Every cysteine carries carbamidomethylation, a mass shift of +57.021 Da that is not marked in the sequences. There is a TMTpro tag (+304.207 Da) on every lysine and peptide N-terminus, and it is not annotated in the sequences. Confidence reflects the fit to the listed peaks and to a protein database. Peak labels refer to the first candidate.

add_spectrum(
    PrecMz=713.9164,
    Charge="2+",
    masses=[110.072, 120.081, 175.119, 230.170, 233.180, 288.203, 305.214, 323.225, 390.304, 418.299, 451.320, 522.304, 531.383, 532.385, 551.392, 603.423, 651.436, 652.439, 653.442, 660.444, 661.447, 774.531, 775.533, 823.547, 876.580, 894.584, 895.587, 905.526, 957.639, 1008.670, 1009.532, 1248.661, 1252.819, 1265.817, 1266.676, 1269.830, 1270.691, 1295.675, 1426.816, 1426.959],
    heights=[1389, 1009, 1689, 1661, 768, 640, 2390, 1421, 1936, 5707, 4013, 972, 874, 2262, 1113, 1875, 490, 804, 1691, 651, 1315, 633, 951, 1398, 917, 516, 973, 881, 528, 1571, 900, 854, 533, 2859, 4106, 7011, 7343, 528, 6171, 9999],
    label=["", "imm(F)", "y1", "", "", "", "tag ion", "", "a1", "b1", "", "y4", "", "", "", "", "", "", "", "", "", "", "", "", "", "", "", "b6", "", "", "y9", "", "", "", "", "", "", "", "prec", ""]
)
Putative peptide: LTGLSEISFR (probable)
Molecular formula: C58[13C]7H108N14[15N]2O19
Monoisotopic mass: 1425.8152 Da
Mass error: +2.1 ppm
Share of listed intensity explained: 26%
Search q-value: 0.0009
Protein match: Dedicator of cytokinesis protein 11 (DOCK11, A0A9F5JG83)

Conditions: Species: Python bivittatus. Conditions of this sample: material: heart ventricle tissue; mixed: pooled feeding timepoints (TMT multiplex). Digestion was done with trypsin. Note that the instrument was Q Exactive HF-X. Charge deconvolution was applied to those fragments whose charge was readable.